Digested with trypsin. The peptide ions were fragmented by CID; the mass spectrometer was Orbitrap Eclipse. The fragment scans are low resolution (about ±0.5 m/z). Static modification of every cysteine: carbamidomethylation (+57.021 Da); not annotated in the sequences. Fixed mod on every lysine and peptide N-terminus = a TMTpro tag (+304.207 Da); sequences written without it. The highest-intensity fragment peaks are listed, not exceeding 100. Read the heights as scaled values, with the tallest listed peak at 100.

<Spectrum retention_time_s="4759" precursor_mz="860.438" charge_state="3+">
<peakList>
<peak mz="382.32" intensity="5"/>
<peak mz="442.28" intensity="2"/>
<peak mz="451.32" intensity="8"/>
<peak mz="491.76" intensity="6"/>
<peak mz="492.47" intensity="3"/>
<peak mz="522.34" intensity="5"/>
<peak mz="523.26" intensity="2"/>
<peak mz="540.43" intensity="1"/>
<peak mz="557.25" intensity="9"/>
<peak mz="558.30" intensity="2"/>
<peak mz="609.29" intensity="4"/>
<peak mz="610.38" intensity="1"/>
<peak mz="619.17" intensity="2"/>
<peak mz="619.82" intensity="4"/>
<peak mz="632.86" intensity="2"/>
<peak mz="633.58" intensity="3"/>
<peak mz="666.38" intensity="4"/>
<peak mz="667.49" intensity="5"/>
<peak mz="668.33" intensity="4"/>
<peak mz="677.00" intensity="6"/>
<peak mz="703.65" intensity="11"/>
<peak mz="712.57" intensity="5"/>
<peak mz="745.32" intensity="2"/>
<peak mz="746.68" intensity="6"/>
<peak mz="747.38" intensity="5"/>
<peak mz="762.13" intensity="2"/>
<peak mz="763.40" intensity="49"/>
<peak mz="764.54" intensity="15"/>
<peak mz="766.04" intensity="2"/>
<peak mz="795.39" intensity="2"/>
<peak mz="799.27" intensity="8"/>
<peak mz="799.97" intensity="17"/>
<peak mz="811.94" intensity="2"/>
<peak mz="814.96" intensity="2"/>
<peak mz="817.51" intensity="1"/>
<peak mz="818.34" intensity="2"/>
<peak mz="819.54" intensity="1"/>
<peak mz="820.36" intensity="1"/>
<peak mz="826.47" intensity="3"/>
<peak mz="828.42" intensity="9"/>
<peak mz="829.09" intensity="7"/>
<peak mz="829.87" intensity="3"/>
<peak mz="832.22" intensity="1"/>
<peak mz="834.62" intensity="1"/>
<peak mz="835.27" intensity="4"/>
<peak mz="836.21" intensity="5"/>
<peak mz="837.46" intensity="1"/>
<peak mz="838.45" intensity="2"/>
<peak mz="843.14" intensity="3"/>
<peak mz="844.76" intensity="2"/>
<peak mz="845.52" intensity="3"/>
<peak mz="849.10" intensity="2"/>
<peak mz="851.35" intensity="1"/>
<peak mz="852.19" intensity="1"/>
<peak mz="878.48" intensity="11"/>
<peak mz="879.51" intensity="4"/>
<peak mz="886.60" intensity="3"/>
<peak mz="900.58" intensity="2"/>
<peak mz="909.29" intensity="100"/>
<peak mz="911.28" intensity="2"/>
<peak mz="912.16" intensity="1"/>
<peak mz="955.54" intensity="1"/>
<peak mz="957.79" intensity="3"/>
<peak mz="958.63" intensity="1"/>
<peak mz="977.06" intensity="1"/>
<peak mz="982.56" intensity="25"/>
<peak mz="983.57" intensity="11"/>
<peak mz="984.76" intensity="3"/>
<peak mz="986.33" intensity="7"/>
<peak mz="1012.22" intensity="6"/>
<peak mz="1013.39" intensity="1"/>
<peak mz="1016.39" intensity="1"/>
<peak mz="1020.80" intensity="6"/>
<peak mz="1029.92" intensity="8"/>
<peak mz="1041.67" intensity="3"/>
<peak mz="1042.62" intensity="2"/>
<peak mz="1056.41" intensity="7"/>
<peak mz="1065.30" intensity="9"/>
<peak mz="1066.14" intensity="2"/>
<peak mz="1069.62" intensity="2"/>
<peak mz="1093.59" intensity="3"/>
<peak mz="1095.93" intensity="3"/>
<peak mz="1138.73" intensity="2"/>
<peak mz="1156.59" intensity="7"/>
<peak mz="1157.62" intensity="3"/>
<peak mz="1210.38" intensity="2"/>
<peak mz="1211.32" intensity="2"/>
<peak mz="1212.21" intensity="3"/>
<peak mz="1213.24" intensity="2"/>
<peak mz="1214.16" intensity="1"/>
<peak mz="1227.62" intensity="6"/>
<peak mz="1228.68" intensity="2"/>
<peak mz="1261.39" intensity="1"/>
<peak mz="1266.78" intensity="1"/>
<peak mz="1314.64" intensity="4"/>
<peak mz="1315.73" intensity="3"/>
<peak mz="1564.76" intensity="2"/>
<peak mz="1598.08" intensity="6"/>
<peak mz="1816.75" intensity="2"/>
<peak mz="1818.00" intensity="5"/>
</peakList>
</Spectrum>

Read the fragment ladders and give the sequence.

The precursor at m/z 860.438, charge 3+, has a neutral mass of 2578.292 Da.

Reading the y ions from the C-terminus, with water plus a proton (19.018) as the start:
y1 451.32: +432.30 = K(+304.21)
y2 522.34: +71.02 = A
y3 609.29: +86.95 = S
y4 666.38: +57.09 = G
y5 763.40: +97.02 = P
y6 878.48: +115.08 = D
y7 1041.67: +163.19 = Y
y8 1156.59: +114.92 = perhaps D
y9 1227.62: +71.03 = A
y10 1314.64: +87.02 = S
From the final y ion to the full peptide (MH+): 1264.66 = a gap of unknown composition

b series, read from the N-terminus, starting from a proton (1.007):
b1 442.28: +441.27 = H with the terminal +304.21
b2 557.25: +114.97 = D
b(n) 982.56: +425.31 = a gap of unknown composition

b 982.56 plus y 1314.64 differs from the neutral mass plus two protons by 283.11 = possibly P + W

These steps get as far as HD[425.31 Da][283.11 Da]SA[114.92 Da]YDPGSAK, leaving the gaps open.

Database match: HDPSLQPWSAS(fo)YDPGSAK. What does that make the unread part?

The gap of 425.31 is PSLQ, calculated 425.227.
The gap of 283.11 is PW, calculated 283.132.
The gap of 114.92 is S(fo), calculated 115.027.
Whole peptide: calculated 2578.295 Da, measured 2578.292.

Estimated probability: 0.90
Ion assignments: 382.32 (y5++), 442.28 (b1+), 451.32 (y1+), 491.76 (b6++), 522.34 (y2+), 523.26 (y2+ iso1), 557.25 (b2+), 558.30 (b2+ iso1), 609.29 (y3+), 610.38 (y3+ iso1), 666.38 (y4+), 677.00 (b9++), 703.65 (b10-H2O++), 712.57 (b10++), 763.40 (y5+), 764.54 (y5+ iso1), 799.27 (y12++), 826.47 (a5+), 878.48 (y6+), 879.51 (y6+ iso1), 909.29 (b13++), 982.56 (b6+), 983.57 (b6+ iso1), 1012.22 (y16++), 1041.67 (y7+), 1042.62 (y7+ iso1), 1065.30 (b17++), 1156.59 (y8+), 1157.62 (y8+ iso1), 1227.62 (y9+), 1228.68 (y9+ iso1), 1314.64 (y10+), 1315.73 (y10+ iso1)